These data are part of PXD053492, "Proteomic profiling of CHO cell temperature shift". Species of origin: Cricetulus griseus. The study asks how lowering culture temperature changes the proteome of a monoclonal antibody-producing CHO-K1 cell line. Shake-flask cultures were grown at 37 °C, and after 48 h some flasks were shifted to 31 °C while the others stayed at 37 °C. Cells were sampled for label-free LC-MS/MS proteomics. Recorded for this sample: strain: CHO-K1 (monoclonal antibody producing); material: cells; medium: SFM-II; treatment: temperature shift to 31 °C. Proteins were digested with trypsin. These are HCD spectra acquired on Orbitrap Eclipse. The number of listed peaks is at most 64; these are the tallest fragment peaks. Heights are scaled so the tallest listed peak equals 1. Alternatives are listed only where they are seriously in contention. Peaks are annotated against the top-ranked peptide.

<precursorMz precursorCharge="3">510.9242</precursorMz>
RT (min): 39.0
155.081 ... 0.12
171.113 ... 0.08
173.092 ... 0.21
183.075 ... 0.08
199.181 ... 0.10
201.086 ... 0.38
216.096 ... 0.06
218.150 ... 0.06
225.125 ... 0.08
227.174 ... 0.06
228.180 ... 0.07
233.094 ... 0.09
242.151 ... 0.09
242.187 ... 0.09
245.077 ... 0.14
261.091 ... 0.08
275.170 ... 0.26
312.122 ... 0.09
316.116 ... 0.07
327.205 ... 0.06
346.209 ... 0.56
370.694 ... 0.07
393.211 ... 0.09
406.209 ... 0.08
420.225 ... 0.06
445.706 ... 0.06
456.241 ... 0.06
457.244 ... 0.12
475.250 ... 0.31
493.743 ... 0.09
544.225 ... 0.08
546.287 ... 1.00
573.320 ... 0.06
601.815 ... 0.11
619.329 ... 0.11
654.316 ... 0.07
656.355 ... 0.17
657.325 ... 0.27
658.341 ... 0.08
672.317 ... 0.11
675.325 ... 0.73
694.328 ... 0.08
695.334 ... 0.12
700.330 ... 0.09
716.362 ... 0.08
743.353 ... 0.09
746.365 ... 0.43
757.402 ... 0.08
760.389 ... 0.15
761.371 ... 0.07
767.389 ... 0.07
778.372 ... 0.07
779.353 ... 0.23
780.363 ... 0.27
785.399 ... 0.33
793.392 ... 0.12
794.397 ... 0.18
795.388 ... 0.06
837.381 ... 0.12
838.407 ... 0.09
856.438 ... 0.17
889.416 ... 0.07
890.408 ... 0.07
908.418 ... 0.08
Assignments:
* 171.113 = int. VA
* 173.092 = int. AE-CO
* 183.075 = int. AE-H2O
* 201.086 = int. AE
* 218.150 = y_2
* 242.187 = b_2
* 245.077 = int. ED
* 275.170 = y_3
* 316.116 = int. AED
* 346.209 = y_4
* 393.211 = b_7^2+
* 457.244 = y_5-H2O
* 475.250 = y_5
* 546.287 = y_6
* 656.355 = b_6
* 657.325 = b_13^2+
* 675.325 = y_7
* 700.330 = y_14-H2O^2+
* 746.365 = y_8
* 757.402 = a_7
* 767.389 = b_7-H2O
* 785.399 = b_7
* 856.438 = b_8
Proposed peptides:
- IKVAEDEAEAEAGAK	99%
Mods: none
Molecular formula: C64H107N17O26
Calculated mass: 1529.7573 Da
Precursor error: -4.3 ppm
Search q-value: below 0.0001
Neutral mass: 1529.751 Da